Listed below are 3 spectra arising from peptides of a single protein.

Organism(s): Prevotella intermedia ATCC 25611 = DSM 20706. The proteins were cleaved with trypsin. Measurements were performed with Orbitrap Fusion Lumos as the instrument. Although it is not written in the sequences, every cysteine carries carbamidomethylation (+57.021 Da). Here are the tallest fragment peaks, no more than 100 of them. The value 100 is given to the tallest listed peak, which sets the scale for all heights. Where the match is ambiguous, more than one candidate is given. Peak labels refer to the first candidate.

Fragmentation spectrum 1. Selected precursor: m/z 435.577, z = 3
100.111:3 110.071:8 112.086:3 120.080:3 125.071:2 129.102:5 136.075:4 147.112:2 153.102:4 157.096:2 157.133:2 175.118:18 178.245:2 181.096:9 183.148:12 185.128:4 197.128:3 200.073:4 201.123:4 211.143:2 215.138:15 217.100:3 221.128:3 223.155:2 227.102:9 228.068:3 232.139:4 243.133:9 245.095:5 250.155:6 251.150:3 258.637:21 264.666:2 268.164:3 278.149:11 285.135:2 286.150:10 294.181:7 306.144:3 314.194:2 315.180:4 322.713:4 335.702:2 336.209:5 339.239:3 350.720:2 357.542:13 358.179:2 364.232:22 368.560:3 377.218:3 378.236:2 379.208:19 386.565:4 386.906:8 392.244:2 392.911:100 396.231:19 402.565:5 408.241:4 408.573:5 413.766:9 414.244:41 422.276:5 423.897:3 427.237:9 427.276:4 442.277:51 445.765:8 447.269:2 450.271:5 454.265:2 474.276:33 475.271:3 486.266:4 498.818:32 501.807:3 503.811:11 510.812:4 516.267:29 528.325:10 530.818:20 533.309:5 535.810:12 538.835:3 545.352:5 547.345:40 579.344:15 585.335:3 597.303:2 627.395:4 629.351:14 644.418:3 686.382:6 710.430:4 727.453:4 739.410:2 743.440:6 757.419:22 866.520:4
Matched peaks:
m/z 175.118: y1+
m/z 545.352: y4+
m/z 644.418: y5+
m/z 322.713: y5++
m/z 396.231: y6++
m/z 445.765: y7++
m/z 474.276: y8++
m/z 530.818: y9++
m/z 579.344: y10++
m/z 386.565: y10+++
m/z 245.095: b2+
m/z 358.179: b3+
m/z 314.194: y2-NH3+
m/z 427.276: y3-NH3+
m/z 528.325: y4-NH3+
m/z 264.666: y4-NH3++
m/z 627.395: y5-NH3+
m/z 727.453: y6-CH4SO+
m/z 364.232: y6-CH4SO++
m/z 413.766: y7-CH4SO++
m/z 442.277: y8-CH4SO++
m/z 498.818: y9-CH4SO++
m/z 547.345: y10-CH4SO++
m/z 181.096: b2-CH4SO+
m/z 294.181: b3-CH4SO+
m/z 450.271: b5-CH4SO+
m/z 597.303: b6-CH4SO+
m/z 217.100: a2+
m/z 414.244: precursor-CH4SO+++
m/z 112.086: imm. R-NH3
Top hit: M[+15.9949]PIGVM[+15.9949]VTLRR
Estimated confidence: 99%
Other possibilities: -

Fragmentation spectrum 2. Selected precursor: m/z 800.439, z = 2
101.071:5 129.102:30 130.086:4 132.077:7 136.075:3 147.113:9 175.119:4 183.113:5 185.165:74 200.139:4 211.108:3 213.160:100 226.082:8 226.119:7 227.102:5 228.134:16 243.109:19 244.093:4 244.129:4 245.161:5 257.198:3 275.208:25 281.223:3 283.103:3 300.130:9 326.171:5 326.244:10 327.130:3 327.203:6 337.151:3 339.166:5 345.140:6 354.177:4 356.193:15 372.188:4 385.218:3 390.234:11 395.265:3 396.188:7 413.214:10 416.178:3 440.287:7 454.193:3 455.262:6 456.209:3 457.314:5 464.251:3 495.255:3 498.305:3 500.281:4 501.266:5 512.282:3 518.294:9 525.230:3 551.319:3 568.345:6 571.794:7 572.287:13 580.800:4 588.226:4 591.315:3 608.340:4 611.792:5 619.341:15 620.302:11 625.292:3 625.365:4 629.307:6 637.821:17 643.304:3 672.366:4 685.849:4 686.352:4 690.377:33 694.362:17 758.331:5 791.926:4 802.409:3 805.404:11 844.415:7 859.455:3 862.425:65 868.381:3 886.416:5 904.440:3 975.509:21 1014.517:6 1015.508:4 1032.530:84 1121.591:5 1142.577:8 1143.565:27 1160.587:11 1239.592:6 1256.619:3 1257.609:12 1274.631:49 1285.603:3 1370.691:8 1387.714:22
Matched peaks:
m/z 147.113: y1+
m/z 275.208: y2+
m/z 390.234: y3+
m/z 518.294: y4+
m/z 619.341: y5+
m/z 690.377: y6+
m/z 805.404: y7+
m/z 862.425: y8+
m/z 975.509: y9+
m/z 1032.530: y10+
m/z 1160.587: y11+
m/z 580.800: y11++
m/z 1274.631: y12+
m/z 637.821: y12++
m/z 1387.714: y13+
m/z 694.362: y13++
m/z 213.160: b2+
m/z 326.244: b3+
m/z 440.287: b4+
m/z 568.345: b5+
m/z 625.365: b6+
m/z 129.102: y1-H2O+
m/z 130.086: y1-NH3+
m/z 257.198: y2-H2O+
m/z 500.281: y4-H2O+
m/z 501.266: y4-NH3+
m/z 672.366: y6-H2O+
m/z 844.415: y8-H2O+
m/z 1014.517: y10-H2O+
m/z 1015.508: y10-NH3+
m/z 1142.577: y11-H2O+
m/z 1143.565: y11-NH3+
m/z 571.794: y11-H2O++
m/z 572.287: y11-NH3++
m/z 1256.619: y12-H2O+
m/z 1257.609: y12-NH3+
m/z 629.307: y12-NH3++
m/z 1370.691: y13-NH3+
m/z 685.849: y13-NH3++
m/z 551.319: b5-NH3+
m/z 608.340: b6-NH3+
m/z 185.165: a2+
m/z 791.926: precursor-NH3++
m/z 200.139: int. IN-CO
m/z 228.134: int. IN
m/z 243.109: int. NQ
m/z 244.093: int. QD
m/z 244.129: int. DK
m/z 300.130: int. NQG
m/z 327.130: int. TQD-H2O
m/z 327.203: int. VIN
m/z 345.140: int. TQD
m/z 356.193: int. INQ
m/z 372.188: int. QDK
m/z 413.214: int. INQG
m/z 416.178: int. DATQ
m/z 455.262: int. VINQ
m/z 101.071: imm. Q
m/z 686.352: y13-NH3++ M+1
Top hit: IVINQGLGDATQDKK
Estimated confidence: 99%
Other possibilities: -

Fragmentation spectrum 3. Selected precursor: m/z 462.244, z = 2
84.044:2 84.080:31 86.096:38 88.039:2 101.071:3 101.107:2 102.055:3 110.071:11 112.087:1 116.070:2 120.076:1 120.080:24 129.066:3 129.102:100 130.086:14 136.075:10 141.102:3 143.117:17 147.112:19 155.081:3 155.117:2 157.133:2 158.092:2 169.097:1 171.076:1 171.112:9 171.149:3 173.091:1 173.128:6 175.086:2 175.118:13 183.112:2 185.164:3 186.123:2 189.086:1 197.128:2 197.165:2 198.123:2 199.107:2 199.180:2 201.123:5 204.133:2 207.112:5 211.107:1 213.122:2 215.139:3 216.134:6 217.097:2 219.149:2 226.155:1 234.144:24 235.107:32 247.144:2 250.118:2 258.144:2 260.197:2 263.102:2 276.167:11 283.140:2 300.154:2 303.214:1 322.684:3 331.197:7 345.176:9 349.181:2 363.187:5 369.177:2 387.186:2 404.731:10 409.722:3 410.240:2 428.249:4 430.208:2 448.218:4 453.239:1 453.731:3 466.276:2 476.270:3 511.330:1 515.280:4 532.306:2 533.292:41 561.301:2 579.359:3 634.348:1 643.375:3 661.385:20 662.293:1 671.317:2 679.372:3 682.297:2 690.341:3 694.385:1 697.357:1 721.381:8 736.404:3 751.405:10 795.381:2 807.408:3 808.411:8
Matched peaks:
m/z 147.112: y1+
m/z 234.144: y2+
m/z 363.187: y3+
m/z 476.270: y4+
m/z 533.292: y5+
m/z 661.385: y6+
m/z 331.197: y6++
m/z 404.731: y7++
m/z 263.102: b2+
m/z 448.218: b4+
m/z 561.301: b5+
m/z 690.341: b6+
m/z 129.102: y1-H2O+
m/z 130.086: y1-NH3+
m/z 216.134: y2-H2O+
m/z 345.176: y3-H2O+
m/z 515.280: y5-H2O+
m/z 258.144: y5-H2O++
m/z 643.375: y6-H2O+
m/z 322.684: y6-NH3++
m/z 430.208: b4-H2O+
m/z 88.039: a1+
m/z 235.107: a2+
m/z 453.239: precursor-H2O++
m/z 453.731: precursor-NH3++
m/z 186.123: int. KG
m/z 300.154: int. GIE
m/z 387.186: int. GIES
m/z 428.249: int. KGIE
m/z 84.044: imm. E-H2O
m/z 84.080: imm. K-NH3
m/z 86.096: imm. L/I
m/z 101.107: imm. K
m/z 102.055: imm. E
m/z 120.080: imm. F
Top hit: DFKGIESK
Estimated confidence: 99%
Other possibilities: -
Likely co-fragmented peptide: AVGDLYKR (2+), giving b2+ 171.112, y1+ 175.118, y2+ 303.214, y3+ 466.276, y4+ 579.359, y5+ 694.385, y6+ 751.405

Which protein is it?
Large ribosomal subunit protein uL5 (rplE, A0A0H5B2S4).

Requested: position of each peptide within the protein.
IVINQGLGDATQDKK (36-50), MPIGVMVTLRR (85-95), DFKGIESK (115-122).

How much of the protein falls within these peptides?
18% of the sequence (34 out of 184 residues).